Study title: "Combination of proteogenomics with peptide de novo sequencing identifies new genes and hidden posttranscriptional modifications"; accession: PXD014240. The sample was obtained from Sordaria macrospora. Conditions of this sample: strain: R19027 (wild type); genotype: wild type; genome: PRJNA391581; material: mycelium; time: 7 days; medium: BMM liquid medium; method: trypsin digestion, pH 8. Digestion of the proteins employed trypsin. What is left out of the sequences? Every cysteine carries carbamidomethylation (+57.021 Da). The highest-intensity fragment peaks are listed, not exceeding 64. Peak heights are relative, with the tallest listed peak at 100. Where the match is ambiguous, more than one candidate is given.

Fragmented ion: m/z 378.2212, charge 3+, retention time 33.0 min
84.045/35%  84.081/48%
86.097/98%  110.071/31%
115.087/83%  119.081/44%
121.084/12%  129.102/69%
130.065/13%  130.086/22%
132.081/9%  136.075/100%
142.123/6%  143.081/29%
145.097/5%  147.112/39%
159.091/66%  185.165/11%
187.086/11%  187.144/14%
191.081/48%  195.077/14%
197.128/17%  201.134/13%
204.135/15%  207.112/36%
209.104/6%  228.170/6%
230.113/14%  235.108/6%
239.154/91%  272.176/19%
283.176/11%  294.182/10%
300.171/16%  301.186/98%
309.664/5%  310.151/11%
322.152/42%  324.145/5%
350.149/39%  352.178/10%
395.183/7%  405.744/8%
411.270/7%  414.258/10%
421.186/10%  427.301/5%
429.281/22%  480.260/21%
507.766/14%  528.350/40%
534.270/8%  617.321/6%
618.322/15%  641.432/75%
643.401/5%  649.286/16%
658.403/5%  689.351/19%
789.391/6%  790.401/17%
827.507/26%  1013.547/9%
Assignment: AAYWLVKPGK
Conf.: 99%
Modifications: none
Chemical formula: C56H85N13O12
Error: -2.0 ppm
Share of listed intensity explained: 64%
Bonds covered: 8 of 9
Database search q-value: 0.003
Organism: Sordaria macrospora
Precursor neutral mass: 1131.642 Da
Peptide ends: one end was not made by the enzyme
Stretches of unproven order: none
Assigned peaks: 136.075 Imm-Y | 86.097 Imm-L/I | 301.186 y3 | 115.087 a2 | 641.432 y6 | 129.102 y1-H2O | 159.091 Imm-W | 84.081 Imm-K-NH3 | 322.152 internal-YW-CO | 528.350 y5 | 147.112 y1 | 350.149 internal-YW | 207.112 internal-AY-CO | 143.081 b2 | 827.507 y7 | 429.281 y4 | 130.086 y1-NH3 | 272.176 internal-WL-CO | 300.171 internal-WL | 204.135 y2 | 283.176 y3-H2O | 414.258 y7 2+ | 421.186 internal-AYW | 405.744 y7-NH3 2+ | 534.270 internal-AYWL | 411.270 y4-H2O | 228.170 internal-VK | 235.108 internal-AY